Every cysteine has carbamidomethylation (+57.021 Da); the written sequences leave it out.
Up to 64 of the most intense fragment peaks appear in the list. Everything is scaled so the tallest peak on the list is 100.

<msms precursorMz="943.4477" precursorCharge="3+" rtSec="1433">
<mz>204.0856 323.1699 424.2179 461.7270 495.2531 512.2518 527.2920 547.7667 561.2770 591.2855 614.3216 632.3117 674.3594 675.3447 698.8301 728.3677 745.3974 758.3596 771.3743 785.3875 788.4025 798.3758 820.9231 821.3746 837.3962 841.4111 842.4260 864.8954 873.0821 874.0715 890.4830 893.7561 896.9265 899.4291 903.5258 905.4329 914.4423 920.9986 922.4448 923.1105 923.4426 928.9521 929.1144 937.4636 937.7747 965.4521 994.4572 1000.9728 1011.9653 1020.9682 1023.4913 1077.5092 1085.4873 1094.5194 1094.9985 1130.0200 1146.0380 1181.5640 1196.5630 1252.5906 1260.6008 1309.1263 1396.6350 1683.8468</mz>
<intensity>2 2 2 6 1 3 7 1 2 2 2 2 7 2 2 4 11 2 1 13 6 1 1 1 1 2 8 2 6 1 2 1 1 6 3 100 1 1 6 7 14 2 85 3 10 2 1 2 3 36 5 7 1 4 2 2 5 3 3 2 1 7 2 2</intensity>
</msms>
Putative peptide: [+43.0058]-APPQTHLPSGASSGTGSASATHGGGSPPGTR
Confidence: confident
Molecular formula: C115H182N40O44
Calculated mass: 2827.3234 Da
Precursor error: -0.7 ppm
Share of listed intensity explained: 60%
Protein match: Large proline-rich protein BAG6 (BAG6, P46379)
Protein positions: 88-118
Measured neutral mass: 2827.321 Da
Peak annotations: 323.1699 int PPQ | 424.2179 int PPQT | 461.7270 y10^2 | 512.2518 y11^2 | 527.2920 y5 | 547.7667 y12^2 | 561.2770 int PPQTH | 591.2855 y13^2 | 614.3216 y6 | 674.3594 int PPQTHL | 698.8301 y16^2 | 728.3677 y8 | 771.3743 b7-NH3 | 785.3875 y9 | 788.4025 b7 | 821.3746 y19^2 | 864.8954 y20^2 | 873.0821 y29^3 | 905.4329 y30^3 | 922.4448 y10 | 937.7747 precursor-NH3^3 | 1011.9653 y24-H2O^2 | 1020.9682 y24^2 | 1023.4913 y11 | 1077.5092 y25^2 | 1094.5194 y12 | 1146.0380 y26^2 | 1181.5640 y13 | 1196.5630 y27^2 | 1252.5906 y14 | 1260.6008 y28^2 | 1309.1263 y29^2

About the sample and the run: The sample derives from Homo sapiens. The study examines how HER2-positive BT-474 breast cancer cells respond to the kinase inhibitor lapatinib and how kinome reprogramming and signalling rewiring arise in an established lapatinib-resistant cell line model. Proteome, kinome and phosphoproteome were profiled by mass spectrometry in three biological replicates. Experimental condition: strain: BT-474; material: cultured breast cancer cells; extract: full proteome, hydrophilic strong anion exchange fractionation; fraction: 1. Digestion of the proteins employed trypsin. How were the ions fragmented? By HCD.